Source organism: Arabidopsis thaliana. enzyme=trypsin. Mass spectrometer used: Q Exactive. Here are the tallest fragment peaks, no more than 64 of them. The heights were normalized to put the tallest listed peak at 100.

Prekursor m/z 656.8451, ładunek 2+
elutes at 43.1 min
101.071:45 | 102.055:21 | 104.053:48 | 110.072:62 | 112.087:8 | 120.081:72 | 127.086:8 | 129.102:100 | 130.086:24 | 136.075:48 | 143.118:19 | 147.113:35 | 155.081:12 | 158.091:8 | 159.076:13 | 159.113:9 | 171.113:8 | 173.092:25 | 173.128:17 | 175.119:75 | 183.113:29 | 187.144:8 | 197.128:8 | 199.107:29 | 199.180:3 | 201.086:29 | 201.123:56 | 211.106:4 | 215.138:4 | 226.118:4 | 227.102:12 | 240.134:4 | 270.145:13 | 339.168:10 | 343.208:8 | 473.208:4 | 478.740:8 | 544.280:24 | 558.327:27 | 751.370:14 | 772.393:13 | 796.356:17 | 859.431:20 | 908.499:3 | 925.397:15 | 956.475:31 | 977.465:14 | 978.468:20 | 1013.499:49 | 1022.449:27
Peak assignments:
y1 +R 175.119
y3 +PA 343.208
y5 +SN 544.280
y7 +DL 772.393
y8 +S 859.431
y9 +P 956.475
y9 2+ 478.740
y10 +G 1013.499
b2 +IS 201.123
y1-NH3 158.091
b2-H2O 183.113
a2 173.128
R-NH3 immonium 112.087
Best match: ISVGPSDLSNPAR - 99%
Modifications: none
Theoretical neutral mass: 1311.6783 Da
Mass error: -2.0 ppm
Explained intensity: 30%
Measured neutral mass: 1311.676 Da